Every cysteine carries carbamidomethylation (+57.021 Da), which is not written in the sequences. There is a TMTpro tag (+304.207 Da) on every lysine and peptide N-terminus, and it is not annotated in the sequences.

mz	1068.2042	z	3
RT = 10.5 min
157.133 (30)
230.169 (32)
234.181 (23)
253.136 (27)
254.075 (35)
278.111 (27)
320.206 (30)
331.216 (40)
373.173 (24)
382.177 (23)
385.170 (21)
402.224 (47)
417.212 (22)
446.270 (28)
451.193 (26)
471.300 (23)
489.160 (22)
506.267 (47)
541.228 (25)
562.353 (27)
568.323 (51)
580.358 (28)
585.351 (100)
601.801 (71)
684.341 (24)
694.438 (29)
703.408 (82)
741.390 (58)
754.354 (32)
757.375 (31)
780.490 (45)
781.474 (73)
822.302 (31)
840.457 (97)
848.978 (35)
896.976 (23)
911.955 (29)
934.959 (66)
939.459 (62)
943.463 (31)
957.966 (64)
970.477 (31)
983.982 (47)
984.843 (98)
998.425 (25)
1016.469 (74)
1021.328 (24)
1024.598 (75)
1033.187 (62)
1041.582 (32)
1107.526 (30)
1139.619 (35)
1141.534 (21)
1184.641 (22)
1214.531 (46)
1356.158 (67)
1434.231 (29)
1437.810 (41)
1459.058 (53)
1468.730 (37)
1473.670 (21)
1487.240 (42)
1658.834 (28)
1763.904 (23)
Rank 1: LCYVALDFEQEM(+15.99)ATVASSSSLEK [very likely, 90%]
PTMs: oxidation on M12 | Calculated mass: 3201.6071 Da | Precursor error: -5.1 ppm | Share of listed intensity explained: 16% | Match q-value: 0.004 | Organism: Homo sapiens | Precursor neutral mass: 3201.591 Da | Residues whose order the peaks leave open: L1-Y3, A5-L6, F8-A16, S20-L21, E22-K23
Fragment ions:
157.133 (30) unknown
230.169 (32) unknown
234.181 (23) unknown
253.136 (27) unknown
254.075 (35) unknown
278.111 (27) unknown
320.206 (30) unknown
331.216 (40) unknown
373.173 (24) unknown
382.177 (23) unknown
385.170 (21) unknown
402.224 (47) unknown
417.212 (22) unknown
446.270 (28) unknown
451.193 (26) unknown
471.300 (23) unknown
489.160 (22) unknown
506.267 (47) unknown
541.228 (25) unknown
562.353 (27) y2-H2O
568.323 (51) unknown
580.358 (28) y2
585.351 (100) unknown
601.801 (71) unknown
684.341 (24) unknown
694.438 (29) unknown
703.408 (82) unknown
741.390 (58) b3
754.354 (32) unknown
757.375 (31) y12-NH3^2
780.490 (45) y4
781.474 (73) unknown
822.302 (31) unknown
840.457 (97) b4
848.978 (35) unknown
896.976 (23) unknown
911.955 (29) unknown
934.959 (66) unknown
939.459 (62) unknown
943.463 (31) unknown
957.966 (64) unknown
970.477 (31) unknown
983.982 (47) unknown
984.843 (98) unknown
998.425 (25) unknown
1016.469 (74) unknown
1021.328 (24) unknown
1024.598 (75) b6
1033.187 (62) unknown
1041.582 (32) y7
1107.526 (30) unknown
1139.619 (35) b7
1141.534 (21) unknown
1184.641 (22) unknown
1214.531 (46) unknown
1356.158 (67) unknown
1434.231 (29) unknown
1437.810 (41) unknown
1459.058 (53) unknown
1468.730 (37) unknown
1473.670 (21) unknown
1487.240 (42) unknown
1658.834 (28) unknown
1763.904 (23) unknown

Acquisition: Taxon: Homo sapiens. Sample details: run type: fraction series; material: spinal cord tissue; extract: high-pH reversed-phase peptide fraction; fraction: 87. The protease used was trypsin. Which instrument and fragmentation? Orbitrap Astral and HCD.